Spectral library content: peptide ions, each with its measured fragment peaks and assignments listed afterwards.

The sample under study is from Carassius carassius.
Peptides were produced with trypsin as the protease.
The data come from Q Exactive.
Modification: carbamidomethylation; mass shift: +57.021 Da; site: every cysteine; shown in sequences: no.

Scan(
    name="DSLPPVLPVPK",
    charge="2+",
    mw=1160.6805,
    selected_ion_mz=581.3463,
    mz=[162.490, 162.535, 169.133, 201.123, 203.066, 224.103, 226.155, 244.165, 251.103, 263.105, 298.139, 300.441, 332.125, 349.680, 365.698, 375.251, 391.869, 407.264, 418.717, 420.752, 431.466, 440.286, 479.196, 503.188, 553.370, 603.388, 643.759, 650.173, 695.274, 749.481, 846.544],
    intensity=[2, 2, 3, 1, 1, 1, 1, 10, 1, 2, 2, 2, 3, 2, 1, 7, 2, 3, 4, 2, 2, 3, 3, 2, 2, 13, 2, 9, 11, 15, 100],
    annotation=["", "", "", "int(SL)", "b2", "", "y2-H2O", "y2", "", "", "b3-H2O", "", "", "", "", "y7++", "", "int(LPPV)", "", "", "", "y4", "", "", "y5", "int(PPVLPV)", "", "", "", "", "y8"]
)
Match confidence: 0.99

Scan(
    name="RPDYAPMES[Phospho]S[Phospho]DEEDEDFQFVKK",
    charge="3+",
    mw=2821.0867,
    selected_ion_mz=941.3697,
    mz=[160.599, 162.507, 162.557, 162.612, 254.158, 268.953, 275.206, 284.127, 305.360, 308.929, 369.187, 418.690, 418.740, 438.242, 455.652, 456.254, 477.333, 521.345, 537.459, 546.858, 546.931, 578.286, 603.287, 630.968, 649.400, 650.258, 732.624, 763.362, 796.470, 831.384, 909.039, 909.388, 911.502, 960.434, 1040.535, 1359.104, 1850.975, 2438.019, 2626.127],
    intensity=[1, 1, 6, 2, 2, 2, 4, 2, 2, 2, 2, 3, 4, 2, 2, 3, 2, 3, 2, 3, 3, 2, 15, 3, 4, 12, 3, 2, 4, 9, 10, 14, 4, 6, 3, 4, 4, 5, 100],
    annotation=["", "", "", "", "b2", "", "y2", "", "", "", "b3", "", "", "", "", "y7++", "", "y4", "", "", "", "y9++", "b5", "", "y5", "", "", "", "y6", "b7", "", "", "y7", "b8", "y8", "", "", "", ""]
)
Match confidence: 0.99

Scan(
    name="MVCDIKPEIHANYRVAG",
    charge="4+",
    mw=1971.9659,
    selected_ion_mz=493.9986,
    mz=[157.410, 158.099, 162.590, 162.639, 175.119, 183.149, 185.054, 199.108, 203.121, 227.102, 251.151, 276.065, 301.539, 348.215, 390.361, 418.787, 444.228, 477.245, 500.770, 501.946, 506.170, 526.263, 547.002, 549.659, 565.312, 582.295, 595.315, 614.653, 639.636, 646.348, 650.390, 677.859, 679.352, 750.389, 791.918, 887.441, 888.431, 1226.616, 1742.869, 1841.943],
    intensity=[2, 6, 6, 2, 3, 2, 2, 2, 20, 3, 2, 11, 2, 2, 3, 4, 13, 3, 4, 3, 4, 4, 4, 3, 4, 3, 4, 2, 4, 7, 12, 6, 20, 50, 6, 14, 19, 100, 41, 12],
    annotation=["", "", "", "", "", "", "", "int(PE-CO)", "a2", "int(PE)", "int(IH)", "int(CD)", "", "", "", "", "y8++", "int(PEIH)", "y9++", "", "b4", "", "", "", "y5", "", "", "y16+++", "", "", "", "y12++", "y6", "y7", "y14++", "y8", "", "y11", "y15", "y16"]
)
Match confidence: 0.99

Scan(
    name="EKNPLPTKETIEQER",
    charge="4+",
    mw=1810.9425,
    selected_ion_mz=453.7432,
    mz=[162.602, 171.113, 175.119, 181.061, 216.098, 222.126, 230.151, 240.134, 252.098, 312.028, 338.880, 340.875, 354.179, 356.893, 358.882, 372.190, 374.903, 413.265, 418.772, 422.239, 432.219, 434.203, 451.231, 466.775, 467.275, 491.149, 498.731, 502.261, 516.768, 546.927, 547.005, 558.281, 561.264, 595.780, 604.283, 650.388, 718.358, 775.392, 904.436, 1230.628],
    intensity=[9, 7, 23, 8, 7, 7, 6, 13, 9, 7, 9, 7, 13, 10, 58, 7, 35, 35, 8, 12, 9, 15, 9, 8, 12, 7, 8, 7, 28, 14, 8, 8, 17, 10, 35, 17, 9, 54, 20, 100],
    annotation=["", "", "y1", "", "", "", "a2", "b2-H2O", "", "", "", "", "b3-H2O", "", "", "b3", "", "", "", "int(NPLP)", "y3", "", "b4-H2O", "", "", "", "", "", "y8++", "", "", "y9-H2O++", "y4", "", "", "", "", "y6", "y7", "y10"]
)
Match confidence: 0.99